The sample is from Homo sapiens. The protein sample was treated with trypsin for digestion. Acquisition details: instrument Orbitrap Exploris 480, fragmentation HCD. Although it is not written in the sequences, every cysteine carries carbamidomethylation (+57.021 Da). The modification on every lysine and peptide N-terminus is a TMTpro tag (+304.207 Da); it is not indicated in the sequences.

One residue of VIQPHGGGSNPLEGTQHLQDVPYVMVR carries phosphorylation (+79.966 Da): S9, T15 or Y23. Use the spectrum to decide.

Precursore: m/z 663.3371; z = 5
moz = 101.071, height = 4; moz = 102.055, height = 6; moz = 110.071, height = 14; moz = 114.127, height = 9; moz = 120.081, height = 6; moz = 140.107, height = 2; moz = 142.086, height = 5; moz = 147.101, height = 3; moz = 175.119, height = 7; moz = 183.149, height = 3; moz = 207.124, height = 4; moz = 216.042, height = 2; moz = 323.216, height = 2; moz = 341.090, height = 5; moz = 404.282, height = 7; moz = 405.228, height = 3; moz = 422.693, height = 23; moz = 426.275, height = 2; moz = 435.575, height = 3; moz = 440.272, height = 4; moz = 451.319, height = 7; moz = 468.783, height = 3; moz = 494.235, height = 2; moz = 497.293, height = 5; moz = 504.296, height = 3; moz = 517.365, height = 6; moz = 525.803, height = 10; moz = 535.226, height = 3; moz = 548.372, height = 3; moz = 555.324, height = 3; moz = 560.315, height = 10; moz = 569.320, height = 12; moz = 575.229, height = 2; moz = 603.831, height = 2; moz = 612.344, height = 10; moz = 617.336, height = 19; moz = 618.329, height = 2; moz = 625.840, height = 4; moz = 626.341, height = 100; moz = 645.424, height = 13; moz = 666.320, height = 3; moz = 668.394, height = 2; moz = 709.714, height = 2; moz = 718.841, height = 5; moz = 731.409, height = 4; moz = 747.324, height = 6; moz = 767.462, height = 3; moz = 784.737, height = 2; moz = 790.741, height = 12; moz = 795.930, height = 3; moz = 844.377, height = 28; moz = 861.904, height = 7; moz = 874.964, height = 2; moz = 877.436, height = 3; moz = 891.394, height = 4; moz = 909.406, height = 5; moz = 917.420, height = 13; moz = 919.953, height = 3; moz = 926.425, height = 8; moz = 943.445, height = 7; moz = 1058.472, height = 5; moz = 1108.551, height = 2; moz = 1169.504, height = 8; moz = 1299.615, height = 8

Fits Y23, not T15: y6++ at 422.693, b20+++ at 790.741 and y6+ at 844.377. For y6++ at 422.693, b10++ at 626.341 and y6+ at 844.377, Y23 gives a match and placement on S9 gives none. The location is Y23: VIQPHGGGSNPLEGTQHLQDVPY[Phospho]VMVR.

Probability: 0.99
Peak assignments: 101.07 immonium Q, 102.06 immonium E, 110.07 immonium H, 175.12 y1+, 216.04 immonium Y(ph), 341.09 int PY[Phospho], 404.28 b1+, 405.23 y3+, 422.69 y6++, 440.27 b5++, 468.78 b6++, 494.24 int HLQD, 497.29 b7++, 504.30 y4+, 517.37 b2+, 525.80 b8++, 560.32 b9-H2O++, 569.32 b9++, 617.34 b10-H2O++, 626.34 b10++, 645.42 b3+, 709.71 b18+++, 718.84 y11++, 731.41 b12++, 747.32 y5+, 790.74 b20+++, 795.93 b13++, 844.38 y6+, 861.90 y14++, 874.96 b15++, 917.42 y15-H2O++, 926.43 y15++, 943.45 y7+, 1058.47 y8+, 1169.50 y9-NH3+, 1299.62 y10+